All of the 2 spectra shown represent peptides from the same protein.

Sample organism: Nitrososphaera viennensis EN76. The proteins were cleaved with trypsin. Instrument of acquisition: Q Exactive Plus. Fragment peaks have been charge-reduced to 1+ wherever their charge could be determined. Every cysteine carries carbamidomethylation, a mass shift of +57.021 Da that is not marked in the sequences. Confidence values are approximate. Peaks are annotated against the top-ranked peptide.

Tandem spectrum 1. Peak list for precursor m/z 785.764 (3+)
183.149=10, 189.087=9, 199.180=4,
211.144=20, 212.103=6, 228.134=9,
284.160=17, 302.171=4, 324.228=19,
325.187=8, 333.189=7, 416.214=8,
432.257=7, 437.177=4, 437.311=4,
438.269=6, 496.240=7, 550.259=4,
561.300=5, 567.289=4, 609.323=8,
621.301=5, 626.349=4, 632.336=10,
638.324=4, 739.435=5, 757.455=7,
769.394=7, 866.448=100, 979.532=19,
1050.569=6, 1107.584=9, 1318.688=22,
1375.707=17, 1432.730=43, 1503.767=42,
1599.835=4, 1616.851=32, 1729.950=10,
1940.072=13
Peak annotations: 333.189 [y3]; 432.257 [y4]; 561.300 [y5]; 632.336 [y6]; 769.394 [y7]; 866.448 [y8]; 979.532 [y9]; 1050.569 [y10]; 1107.584 [y11]; 1318.688 [y13]; 1375.707 [y14]; 1432.730 [y15]; 1503.767 [y16]; 1616.851 [y17]; 1729.950 [y18]; 1940.072 [y20]; 189.087 [b2]; 302.171 [b3]; 416.214 [b4]; 626.349 [b6]; 739.435 [b7]; 1599.835 [y17-NH3]; 284.160 [b3-H2O]; 496.240 [b5-NH3]; 609.323 [b6-NH3]; 183.149 [internal-PL-CO]; 211.144 [internal-PL]; 212.103 [internal-NP]; 228.134 [internal-LN]; 324.228 [internal-PLI]; 325.187 [internal-LNP]; 437.311 [internal-PLII]; 438.269 [internal-LNPL]
Best hit: STLNPLIIAGGPNGALPHAEVTGR
Confidence in the match: confident
Could also be: nothing close

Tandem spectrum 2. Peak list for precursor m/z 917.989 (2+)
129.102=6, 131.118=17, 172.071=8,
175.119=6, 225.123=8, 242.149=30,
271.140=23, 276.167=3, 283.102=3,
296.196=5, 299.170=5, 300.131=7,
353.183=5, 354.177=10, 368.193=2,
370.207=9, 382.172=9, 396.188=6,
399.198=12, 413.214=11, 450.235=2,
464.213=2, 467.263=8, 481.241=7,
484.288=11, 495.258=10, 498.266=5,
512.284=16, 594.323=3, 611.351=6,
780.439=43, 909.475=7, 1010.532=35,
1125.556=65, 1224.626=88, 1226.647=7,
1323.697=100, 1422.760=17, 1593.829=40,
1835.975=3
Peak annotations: 175.119 [y1]; 276.167 [y2]; 780.439 [y6]; 909.475 [y7]; 1010.532 [y8]; 1125.556 [y9]; 1224.626 [y10]; 1323.697 [y11]; 1422.760 [y12]; 1593.829 [y14]; 242.149 [b2]; 299.170 [b3]; 413.214 [b4]; 512.284 [b5]; 611.351 [b6]; 225.123 [b2-NH3]; 396.188 [b4-NH3]; 495.258 [b5-NH3]; 594.323 [b6-NH3]; 484.288 [a5]; 172.071 [internal-GN]; 271.140 [internal-GNV]; 300.131 [internal-QGN]; 370.207 [internal-GNVV]; 399.198 [internal-QGNV]
Best hit: LQGNVVVDTEPFFLTR
Confidence in the match: confident
Could also be: nothing close

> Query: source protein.
Putative creatinase (pepQ, A0A060HJK0).

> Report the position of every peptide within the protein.
LQGNVVVDTEPFFLTR (111-126), STLNPLIIAGGPNGALPHAEVTGR (184-207).

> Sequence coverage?
The protein has 359 residues and they cover 40 of them (11%).